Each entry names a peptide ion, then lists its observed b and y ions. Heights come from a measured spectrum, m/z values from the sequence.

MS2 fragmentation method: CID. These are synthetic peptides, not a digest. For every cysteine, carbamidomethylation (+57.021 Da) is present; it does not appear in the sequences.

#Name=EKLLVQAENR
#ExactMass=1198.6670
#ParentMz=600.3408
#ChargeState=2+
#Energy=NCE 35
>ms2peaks
716.369 <100> <y6>
617.300 <91> <y5>
829.453 <77> <y7>
942.537 <73> <y8>
489.242 <38> <y4>
371.229 <30> <b3>
583.381 <25> <b5>
289.162 <23> <y2>
535.819 <22> <y9++>
484.313 <20> <b4>
258.145 <15> <b2>
418.204 <12> <y3>
911.520 <11> <b8>
711.440 <5> <b6>
782.477 <4> <b7>
456.263 <2> <b8++>
471.772 <2> <y8++>
1025.563 <2> <b9>

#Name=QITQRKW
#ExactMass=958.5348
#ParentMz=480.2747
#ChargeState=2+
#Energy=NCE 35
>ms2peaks
471.256 <100> <b4>
205.097 <17> <y1>
718.399 <11> <y5>
755.452 <6> <b6>

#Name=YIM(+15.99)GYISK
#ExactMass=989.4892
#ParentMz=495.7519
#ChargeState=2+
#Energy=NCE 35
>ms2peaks
714.349 <100> <y6>
567.314 <28> <y5>
277.155 <19> <b2>
424.190 <19> <b3>
414.220 <9> <y7++>
234.145 <4> <y2>
347.229 <4> <y3>
357.678 <4> <y6++>
481.212 <4> <b4>
827.433 <4> <y7>
644.275 <3> <b5>
757.359 <3> <b6>
510.292 <2> <y4>
844.391 <2> <b7>

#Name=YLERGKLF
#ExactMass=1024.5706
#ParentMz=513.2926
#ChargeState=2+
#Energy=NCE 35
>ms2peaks
430.753 <100> <b7++>
747.415 <35> <b6>
749.430 <20> <y6>
166.086 <18> <y1>
279.170 <12> <y2>
277.155 <8> <b2>
620.388 <8> <y5>
860.499 <8> <b7>
374.211 <5> <b6++>
431.761 <5> <y7++>
562.298 <2> <b4>

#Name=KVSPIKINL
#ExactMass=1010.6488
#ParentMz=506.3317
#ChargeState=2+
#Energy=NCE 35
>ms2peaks
784.493 <100> <y7>
883.561 <49> <y8>
697.461 <36> <y6>
228.171 <23> <b2>
766.519 <22> <b7>
653.434 <18> <b6>
487.324 <15> <y4>
315.203 <13> <b3>
440.784 <13> <b8++>
525.340 <13> <b5>
246.145 <9> <y2>
392.750 <8> <y7++>
349.234 <5> <y6++>
359.229 <5> <y3>
442.284 <5> <y8++>
383.763 <4> <b7++>
412.255 <4> <b4>
244.166 <2> <y4++>
600.408 <2> <y5>
300.708 <1> <y5++>

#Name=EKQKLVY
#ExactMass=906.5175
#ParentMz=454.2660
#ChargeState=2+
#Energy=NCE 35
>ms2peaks
182.081 <100> <y1>
726.451 <71> <b6>
650.387 <56> <y5>
363.729 <36> <b6++>
389.745 <36> <y6++>
281.150 <19> <y2>
778.482 <19> <y6>
522.329 <17> <y4>
627.382 <11> <b5>
386.203 <8> <b3>
394.234 <7> <y3>
258.145 <5> <b2>
314.195 <5> <b5++>
514.298 <5> <b4>
325.697 <3> <y5++>

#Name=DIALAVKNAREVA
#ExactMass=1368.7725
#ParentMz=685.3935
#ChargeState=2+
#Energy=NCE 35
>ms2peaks
787.442 <100> <y7>
659.347 <90> <y6>
886.510 <83> <y8>
957.548 <77> <y9>
627.880 <76> <y12++>
571.338 <72> <y11++>
300.155 <54> <b3>
484.277 <51> <b5>
535.819 <44> <y10++>
583.345 <41> <b6>
640.870 <39> <b12++>
591.336 <35> <b11++>
526.814 <28> <b10++>
413.239 <23> <b4>
229.118 <22> <b2>
545.304 <21> <y5>
479.277 <16> <y9++>
1070.632 <16> <y10>
1141.669 <11> <y11>
474.267 <10> <y4>
1052.621 <8> <b10>
825.483 <7> <b8>
896.520 <6> <b9>
356.224 <4> <b7++>
394.225 <3> <y7++>
443.759 <3> <y8++>
711.440 <2> <b7>
1181.664 <2> <b11>

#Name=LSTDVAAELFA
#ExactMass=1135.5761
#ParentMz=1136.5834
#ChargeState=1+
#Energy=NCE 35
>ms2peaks
1047.536 <100> <b10>
900.467 <88> <b9>
787.383 <43> <b8>
658.341 <15> <b7>
587.304 <9> <b6>
621.324 <5> <y6>
550.287 <4> <y5>
516.266 <2> <b5>
720.393 <2> <y7>
936.467 <2> <y9>
1023.499 <1> <y10>